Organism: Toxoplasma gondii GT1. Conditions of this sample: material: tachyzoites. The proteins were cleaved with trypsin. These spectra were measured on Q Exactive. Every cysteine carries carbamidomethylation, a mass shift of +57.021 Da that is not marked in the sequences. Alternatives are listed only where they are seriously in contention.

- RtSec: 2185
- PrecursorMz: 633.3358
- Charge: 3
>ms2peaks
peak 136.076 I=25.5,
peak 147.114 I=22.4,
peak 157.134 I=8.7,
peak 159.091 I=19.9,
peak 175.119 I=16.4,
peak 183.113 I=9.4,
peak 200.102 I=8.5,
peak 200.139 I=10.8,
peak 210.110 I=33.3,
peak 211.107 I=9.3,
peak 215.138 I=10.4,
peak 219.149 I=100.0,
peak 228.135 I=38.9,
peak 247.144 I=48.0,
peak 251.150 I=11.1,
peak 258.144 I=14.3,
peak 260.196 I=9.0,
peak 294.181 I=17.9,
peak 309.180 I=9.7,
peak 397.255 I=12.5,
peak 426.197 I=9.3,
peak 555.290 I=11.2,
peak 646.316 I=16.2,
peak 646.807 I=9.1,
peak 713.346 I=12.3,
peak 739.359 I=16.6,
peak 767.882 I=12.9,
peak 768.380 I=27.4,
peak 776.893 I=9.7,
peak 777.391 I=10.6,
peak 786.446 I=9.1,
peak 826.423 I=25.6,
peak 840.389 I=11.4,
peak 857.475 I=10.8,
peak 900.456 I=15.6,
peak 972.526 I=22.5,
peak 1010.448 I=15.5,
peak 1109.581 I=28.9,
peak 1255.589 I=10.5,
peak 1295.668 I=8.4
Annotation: y1 at 147.114 | internal-VQ-CO at 200.139 | a2 at 219.149 | internal-VQ at 228.135 | b2 at 247.144 | internal-HL at 251.150 | y2 at 260.196 | y3 at 397.255 | y9^2 at 555.290 | y13-H2O^2 at 767.882 | y13-NH3^2 at 768.380 | y13^2 at 776.893 | y13^2 M+1 at 777.391 | y6 at 786.446 | y14^2 at 826.423 | y7 at 857.475 | y8 at 972.526 | y9 at 1109.581 | y11 at 1295.668
Best candidate: VFVQESVHDAFLEHLK
Confidence: near certain
Other possibilities: none
Modifications: none
Calculated monoisotopic mass: 1896.9734 Da
Mass error: +6.4 ppm
Matched intensity: 59%
Backbone bonds with an ion: 10 of 15
Protein: Aldehyde dehydrogenase (TGGT1_222160, S7VZX7)
Protein's organism: Toxoplasma gondii
Stretches of unproven order: V1-F2, Q4-E5, S6-V7, F11-E13